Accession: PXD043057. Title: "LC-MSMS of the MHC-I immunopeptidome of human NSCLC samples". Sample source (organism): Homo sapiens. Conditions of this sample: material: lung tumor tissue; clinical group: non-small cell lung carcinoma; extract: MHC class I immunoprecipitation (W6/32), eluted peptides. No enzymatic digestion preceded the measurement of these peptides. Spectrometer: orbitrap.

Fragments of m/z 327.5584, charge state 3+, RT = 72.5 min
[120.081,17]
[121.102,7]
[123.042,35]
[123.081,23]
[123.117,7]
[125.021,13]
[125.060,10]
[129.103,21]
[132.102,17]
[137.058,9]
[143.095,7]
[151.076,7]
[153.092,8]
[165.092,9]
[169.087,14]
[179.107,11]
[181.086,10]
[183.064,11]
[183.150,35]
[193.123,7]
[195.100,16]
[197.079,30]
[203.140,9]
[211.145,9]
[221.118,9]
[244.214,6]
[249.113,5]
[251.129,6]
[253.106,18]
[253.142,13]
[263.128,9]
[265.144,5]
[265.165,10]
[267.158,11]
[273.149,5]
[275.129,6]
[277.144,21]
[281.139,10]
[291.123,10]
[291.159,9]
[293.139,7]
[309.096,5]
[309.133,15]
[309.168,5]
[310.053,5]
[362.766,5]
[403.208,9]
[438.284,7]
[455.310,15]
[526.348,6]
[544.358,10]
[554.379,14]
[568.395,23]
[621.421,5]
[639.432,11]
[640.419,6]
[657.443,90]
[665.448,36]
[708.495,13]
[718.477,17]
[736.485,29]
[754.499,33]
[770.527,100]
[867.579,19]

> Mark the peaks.
y1 at 132.102, a2 at 183.150, y2 at 203.140, b2 at 211.145, internal PLAR at 438.284, internal ARVK at 455.310, y6-17 at 640.419, y6 at 657.443, internal PLARVK at 665.448, y7 at 770.527, y8 at 867.579

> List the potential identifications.
LPLARVKAL (prob. 99%)

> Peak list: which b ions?
b2.

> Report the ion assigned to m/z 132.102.
m/z 132.102 represents y1, namely the last residue (L), charge 1+.

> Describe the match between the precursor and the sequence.
Computed m/z 327.5587, giving -0.9 ppm error.